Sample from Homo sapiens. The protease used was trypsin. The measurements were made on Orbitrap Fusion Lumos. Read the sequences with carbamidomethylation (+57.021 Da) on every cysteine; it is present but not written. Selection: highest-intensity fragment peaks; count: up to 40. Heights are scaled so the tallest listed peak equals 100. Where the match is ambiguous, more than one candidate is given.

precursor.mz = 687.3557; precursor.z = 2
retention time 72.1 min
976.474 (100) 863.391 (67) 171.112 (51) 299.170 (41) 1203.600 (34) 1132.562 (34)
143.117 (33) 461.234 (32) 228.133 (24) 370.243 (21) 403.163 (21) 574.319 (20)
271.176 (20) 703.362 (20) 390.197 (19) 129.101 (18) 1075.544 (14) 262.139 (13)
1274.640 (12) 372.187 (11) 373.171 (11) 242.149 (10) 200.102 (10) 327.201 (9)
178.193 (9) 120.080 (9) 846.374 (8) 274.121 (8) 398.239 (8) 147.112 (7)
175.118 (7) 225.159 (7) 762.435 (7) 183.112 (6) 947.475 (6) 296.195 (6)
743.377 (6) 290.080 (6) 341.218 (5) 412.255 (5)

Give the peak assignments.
[(129.101, "y1-18"), (143.117, "a2"), (147.112, "y1"), (171.112, "b2"), (200.102, "AQ internal"), (228.133, "AGV internal"), (242.149, "b3"), (262.139, "y2"), (271.176, "a4"), (274.121, "LC internal"), (290.080, "CE internal"), (299.170, "b4"), (341.218, "AGVL internal"), (370.243, "a5"), (372.187, "y3-18"), (373.171, "y3-17"), (390.197, "y3"), (398.239, "b5"), (403.163, "LCE internal"), (461.234, "y4"), (574.319, "y5"), (703.362, "y6"), (863.391, "y7"), (976.474, "y8"), (1075.544, "y9"), (1132.562, "y10"), (1203.600, "y11"), (1274.640, "y12")]

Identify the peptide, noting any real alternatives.
VAAGVLCELAQDK - 99%

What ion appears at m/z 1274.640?
m/z 1274.640 represents y12, namely the last 12 residues (AAGVLCELAQDK), charge 1+.

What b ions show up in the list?
b2, b3, b4 and b5.